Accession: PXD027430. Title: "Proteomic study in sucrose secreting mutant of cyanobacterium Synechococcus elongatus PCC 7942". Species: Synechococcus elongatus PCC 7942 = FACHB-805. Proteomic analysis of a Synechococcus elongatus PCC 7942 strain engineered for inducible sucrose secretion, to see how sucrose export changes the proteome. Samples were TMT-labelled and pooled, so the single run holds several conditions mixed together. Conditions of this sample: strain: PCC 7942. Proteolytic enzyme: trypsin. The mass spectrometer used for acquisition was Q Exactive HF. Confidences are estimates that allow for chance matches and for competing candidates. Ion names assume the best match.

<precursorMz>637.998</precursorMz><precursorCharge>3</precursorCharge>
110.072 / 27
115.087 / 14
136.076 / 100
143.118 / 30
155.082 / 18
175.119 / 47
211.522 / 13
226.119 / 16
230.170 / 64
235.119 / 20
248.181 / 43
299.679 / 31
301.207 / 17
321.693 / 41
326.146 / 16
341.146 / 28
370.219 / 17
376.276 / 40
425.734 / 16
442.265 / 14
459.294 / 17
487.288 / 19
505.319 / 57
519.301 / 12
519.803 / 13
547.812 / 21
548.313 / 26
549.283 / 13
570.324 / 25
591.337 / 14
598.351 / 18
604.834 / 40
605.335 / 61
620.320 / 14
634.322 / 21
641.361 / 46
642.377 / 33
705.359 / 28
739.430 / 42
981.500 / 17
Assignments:
110.072,H immonium
230.170,whole tag
301.207,b1
321.693,y3++
341.146,int. PQD
370.219,y4++
376.276,y1
425.734,y5-NH3++
459.294,a2
487.288,b2
505.319,y2
570.324,b3-CH4SO
634.322,b3
641.361,b4-CH4SO
642.377,y3
705.359,b4
739.430,y4
981.500,b7-CH4SO
Likeliest peptide: (+229.16)-AWM(+15.99)APQDQPHEK(+229.16) - confident
Modified residues: a TMT 6/10/11-plex tag on the N-terminus, oxidation on M3 and a TMT 6/10/11-plex tag on K12
Molecular formula: C79[13C]8H132N20[15N]2O24S
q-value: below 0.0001
Residues the ladder does not order: P5-Q8